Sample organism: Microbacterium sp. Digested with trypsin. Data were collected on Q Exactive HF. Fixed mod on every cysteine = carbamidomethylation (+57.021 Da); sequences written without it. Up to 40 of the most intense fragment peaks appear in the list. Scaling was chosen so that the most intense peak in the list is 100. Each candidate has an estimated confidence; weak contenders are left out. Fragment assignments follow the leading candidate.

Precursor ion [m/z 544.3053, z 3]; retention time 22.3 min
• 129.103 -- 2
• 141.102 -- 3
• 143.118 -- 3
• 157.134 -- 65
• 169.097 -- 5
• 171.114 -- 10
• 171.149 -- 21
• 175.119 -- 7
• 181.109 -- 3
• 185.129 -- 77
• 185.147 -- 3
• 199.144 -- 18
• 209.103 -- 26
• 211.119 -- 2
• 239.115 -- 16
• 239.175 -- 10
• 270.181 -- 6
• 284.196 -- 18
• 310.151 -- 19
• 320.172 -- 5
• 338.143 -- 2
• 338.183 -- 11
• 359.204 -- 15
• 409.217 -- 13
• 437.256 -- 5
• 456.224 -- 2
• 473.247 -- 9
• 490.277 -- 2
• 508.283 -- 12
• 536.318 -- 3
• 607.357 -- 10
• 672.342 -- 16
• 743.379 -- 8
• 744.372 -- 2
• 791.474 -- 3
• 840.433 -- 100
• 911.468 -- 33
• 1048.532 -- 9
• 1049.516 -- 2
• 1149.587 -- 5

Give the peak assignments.
175.119 (y1 +R), 359.204 (y3 +PS), 473.247 (y4 +N), 672.342 (y7 +GAA), 743.379 (y8 +A), 840.433 (y9 +P), 911.468 (y10 +A), 1048.532 (y11 +H), 185.129 (b2 +LA), 284.196 (b3 +V), 791.474 (b8), 456.224 (y4-17), 157.134 (a2), 141.102 (AP-28 internal), 143.118 (AV-28 internal), 169.097 (AP internal), 171.114 (AV internal), 171.149 (VV-28 internal), 181.109 (HA-28 internal), 199.144 (VV internal), 209.103 (HA internal), 211.119 (TH-28 internal), 239.115 (TH internal), 270.181 (AVV internal), 310.151 (THA internal), 320.172 (VTH-18 internal), 338.183 (VTH internal), 409.217 (VTHA internal)

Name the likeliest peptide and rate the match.
- LAVVVTHAPAGAANPSR 99%

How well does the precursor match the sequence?
The expected m/z is 544.3056, making the error -0.6 ppm.

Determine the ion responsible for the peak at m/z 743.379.
mz=743.379; ion=y8; description=the last 8 residues (AGAANPSR), charge 1+

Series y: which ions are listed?
y1, y3, y4, y7, y8, y9, y10 and y11.